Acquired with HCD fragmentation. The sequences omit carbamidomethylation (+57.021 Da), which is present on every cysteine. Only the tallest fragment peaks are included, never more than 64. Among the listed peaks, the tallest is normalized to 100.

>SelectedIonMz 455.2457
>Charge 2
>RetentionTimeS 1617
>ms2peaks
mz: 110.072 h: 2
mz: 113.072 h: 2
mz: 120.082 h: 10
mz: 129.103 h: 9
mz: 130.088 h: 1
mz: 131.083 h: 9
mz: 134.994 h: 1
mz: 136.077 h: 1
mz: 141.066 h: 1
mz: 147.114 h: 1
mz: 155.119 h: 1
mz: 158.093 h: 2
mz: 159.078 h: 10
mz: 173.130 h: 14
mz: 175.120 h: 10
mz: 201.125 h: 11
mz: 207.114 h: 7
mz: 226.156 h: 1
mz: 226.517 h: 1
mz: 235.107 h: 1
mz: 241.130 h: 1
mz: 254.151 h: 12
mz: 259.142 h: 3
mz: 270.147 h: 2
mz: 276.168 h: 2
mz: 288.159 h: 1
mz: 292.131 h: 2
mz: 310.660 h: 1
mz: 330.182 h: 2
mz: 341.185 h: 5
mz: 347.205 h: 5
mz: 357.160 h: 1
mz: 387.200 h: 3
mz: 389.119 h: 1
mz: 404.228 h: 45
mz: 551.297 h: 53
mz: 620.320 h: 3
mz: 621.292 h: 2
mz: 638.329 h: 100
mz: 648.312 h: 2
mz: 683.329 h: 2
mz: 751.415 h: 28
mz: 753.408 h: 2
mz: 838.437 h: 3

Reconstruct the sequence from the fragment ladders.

A neutral mass of 908.477 Da follows from the precursor at m/z 455.2457 with charge 2+.

Series: y; read from: C-terminus; start: water plus a proton (19.018):
y1 175.120: +156.102 = R
y2 276.168: +101.048 = T
y3 347.205: +71.037 = A
y4 404.228: +57.023 = G
y5 551.297: +147.069 = F
y6 638.329: +87.032 = S
y7 751.415: +113.086 = L/I
Beyond the last y ion, up to the whole peptide (MH+): 158.07 = a gap, perhaps A + S, or G + T

That gives [158.07 Da]LSFGATR; these steps do not settle the rest. L stands for leucine or isoleucine, which have the same mass.

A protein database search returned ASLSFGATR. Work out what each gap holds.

AS weighs 158.069, for the gap of 158.07.
Whole peptide: calculated 908.472 Da, measured 908.477.

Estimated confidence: 99%
Peak identities:
120.082: imm F
131.083: a2
141.066: b2-H2O
158.093: y1-NH3
159.078: b2
173.130: internal SL-CO
175.120: y1
201.125: internal SL
207.114: internal SF-CO
235.107: internal SF
254.151: b3-H2O
259.142: y2-NH3
270.147: internal SLS-H2O
276.168: y2
288.159: internal SLS
292.131: internal SFG
310.660: y6-H2O(2+)
330.182: y3-NH3
341.185: b4-H2O
347.205: y3
387.200: y4-NH3
404.228: y4
551.297: y5
620.320: y6-H2O
638.329: y6
751.415: y7